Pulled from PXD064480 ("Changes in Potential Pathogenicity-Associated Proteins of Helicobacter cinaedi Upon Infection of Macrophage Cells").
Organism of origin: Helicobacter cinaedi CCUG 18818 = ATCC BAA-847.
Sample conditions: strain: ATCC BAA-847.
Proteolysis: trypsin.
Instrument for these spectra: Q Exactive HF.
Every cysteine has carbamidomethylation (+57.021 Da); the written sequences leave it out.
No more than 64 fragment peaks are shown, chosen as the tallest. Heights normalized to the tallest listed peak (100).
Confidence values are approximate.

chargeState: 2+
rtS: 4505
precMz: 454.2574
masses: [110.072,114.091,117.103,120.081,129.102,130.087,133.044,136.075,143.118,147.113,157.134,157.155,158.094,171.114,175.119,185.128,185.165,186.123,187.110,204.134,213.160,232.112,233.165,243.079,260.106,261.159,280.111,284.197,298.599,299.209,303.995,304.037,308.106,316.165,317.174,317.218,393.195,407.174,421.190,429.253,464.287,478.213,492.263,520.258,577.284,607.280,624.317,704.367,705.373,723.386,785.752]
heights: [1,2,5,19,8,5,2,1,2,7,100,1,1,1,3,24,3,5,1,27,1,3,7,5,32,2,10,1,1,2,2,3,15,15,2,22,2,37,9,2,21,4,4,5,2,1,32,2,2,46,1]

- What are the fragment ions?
  y1 +K 147.113, y2 +G 204.134, y3 +I 317.218, y4 +F 464.287, y5 +C 624.317, y6 +V 723.386, b2 +AI 185.128, b3 +V 284.197, y1-H2O 129.102, y1-NH3 130.087, y2-H2O 186.123, y2-NH3 187.110, y3-H2O 299.209, a2 157.134, internal IG-CO 143.118, internal IG 171.114, internal IV-CO 185.165, internal IV 213.160, internal VC-CO 232.112, internal FI-CO 233.165, internal VC 260.106, internal FI 261.159, internal CF-CO 280.111, internal CF 308.106, internal VCF 407.174, internal CFI 421.190, internal CFIG 478.213, internal IVCF 520.258, imm. F 120.081, imm. C(cam) 133.044

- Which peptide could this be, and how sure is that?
  1) AIVCFIGK, probability 99%

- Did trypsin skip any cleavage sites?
  None.

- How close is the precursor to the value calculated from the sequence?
  That is an error of +0.6 ppm, since the calculated m/z is 454.2571.

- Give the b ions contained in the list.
  b2 and b3.

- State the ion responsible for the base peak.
  Ion: a2. m/z: 157.134. Corresponds to the first 2 residues (AI), charge 1+, minus CO.